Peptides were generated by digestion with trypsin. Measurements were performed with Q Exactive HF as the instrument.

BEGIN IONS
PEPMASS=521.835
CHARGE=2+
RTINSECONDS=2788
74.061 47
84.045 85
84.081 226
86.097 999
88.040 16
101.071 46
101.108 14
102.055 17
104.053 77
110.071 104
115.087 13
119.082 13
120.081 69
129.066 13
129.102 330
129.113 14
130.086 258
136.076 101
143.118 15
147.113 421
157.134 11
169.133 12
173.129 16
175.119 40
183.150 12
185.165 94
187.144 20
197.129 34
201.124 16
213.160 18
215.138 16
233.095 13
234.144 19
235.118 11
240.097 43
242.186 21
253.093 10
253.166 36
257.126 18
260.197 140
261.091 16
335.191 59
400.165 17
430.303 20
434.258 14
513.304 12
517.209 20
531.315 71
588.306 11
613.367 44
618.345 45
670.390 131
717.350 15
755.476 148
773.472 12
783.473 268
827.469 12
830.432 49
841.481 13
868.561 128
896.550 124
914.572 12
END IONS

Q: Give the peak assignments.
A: 147.113 [y_1 +K], 260.197 [y_2 +L], 430.303 [y_4 +GL], 773.472 [y_7 +TLE], 613.367 [b_5], 670.390 [b_6 +G], 783.473 [b_7 +L], 896.550 [b_8 +L], 129.102 [y_1-H2O], 130.086 [y_1-NH3], 242.186 [y_2-H2O], 253.166 [b_2-NH3], 755.476 [a_7], 868.561 [a_8], 187.144 [int(TL-CO)], 197.129 [int(TL-H2O)], 215.138 [int(TL)], 74.061 [immonium T], 84.045 [immonium E-H2O], 84.081 [immonium K-NH3], 86.097 [immonium L/I], 101.108 [immonium K], 102.055 [immonium E], 129.113 [immonium R]

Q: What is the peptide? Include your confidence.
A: IRTLEGLLK - 98%

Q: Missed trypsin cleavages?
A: The peptide has 1, after R2.

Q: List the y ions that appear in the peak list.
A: y1, y2, y4 and y7.

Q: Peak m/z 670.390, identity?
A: Assignment for m/z 670.390: b_6, i.e. the first 6 residues (IRTLEG), charge 1+.